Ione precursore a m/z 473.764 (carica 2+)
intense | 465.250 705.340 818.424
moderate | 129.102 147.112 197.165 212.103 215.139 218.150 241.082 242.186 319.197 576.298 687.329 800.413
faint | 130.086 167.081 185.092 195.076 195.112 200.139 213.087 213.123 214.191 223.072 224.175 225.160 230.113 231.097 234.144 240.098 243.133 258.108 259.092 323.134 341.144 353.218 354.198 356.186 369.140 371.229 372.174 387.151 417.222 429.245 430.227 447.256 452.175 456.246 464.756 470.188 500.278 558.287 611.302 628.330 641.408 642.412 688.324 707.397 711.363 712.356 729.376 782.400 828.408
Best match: KLEEQTAK
Match probability: 0.99
Could also be: nothing close
Modified residues: none; Molecular formula: C40H71N11O15; Calculated mass: 945.5131 Da; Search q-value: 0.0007; From protein: Eukaryotic translation initiation factor 3 subunit A (MGAL_10B047468, A0A8B6EYI6); Position in protein: 846-853; Taxon: Mytilus galloprovincialis; Neutral mass: 945.513 Da; Order not fixed by the main ion series: none
Peaks accounted for:
* 818.424 = y7
* 705.340 = y6
* 465.250 = prec-NH3^2
* 129.102 = y1-H2O
* 218.150 = y2
* 576.298 = y5
* 147.112 = y1
* 319.197 = y3
* 800.413 = b7
* 215.139 = internal-LE-CO
* 241.082 = internal-EE-H2O
* 687.329 = y6-H2O
* 212.103 = internal-QT-H2O
* 242.186 = b2
* 447.256 = y4
* 243.133 = internal-LE
* 224.175 = b2-H2O
* 240.098 = internal-EQ-H2O
* 225.160 = b2-NH3
* 464.756 = prec-H2O^2
* 130.086 = y1-NH3
* 258.108 = internal-EQ
* 729.376 = b6
* 711.363 = b6-H2O
* 628.330 = b5
* 369.140 = internal-EEQ-H2O
* 782.400 = b7-H2O
* 430.227 = y4-NH3
* 200.139 = y2-H2O
* 353.218 = b3-H2O
* 371.229 = b3
* 387.151 = internal-EEQ
* 214.191 = a2
* 558.287 = y5-H2O
* 231.097 = internal-EE-CO
* 356.186 = b6-H2O^2
* 429.245 = y4-H2O
* 259.092 = internal-EE
* 354.198 = b3-NH3
* 712.356 = b6-NH3
* 372.174 = internal-LEE
* 611.302 = b5-NH3
* 230.113 = internal-QT

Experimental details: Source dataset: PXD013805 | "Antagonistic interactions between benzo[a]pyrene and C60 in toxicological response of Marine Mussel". The sample was taken from Mytilus galloprovincialis. Digestive gland homogenised in RIPA buffer; 100 µg protein digested by FASP with trypsin, STAGE-tip cleanup; nano RSLC separation, positive ESI on Orbitrap Velos Pro, data-dependent top-10 CID, label-free. Sample conditions: material: digestive gland. The protein sample was treated with trypsin for digestion. Run on LTQ Orbitrap Velos.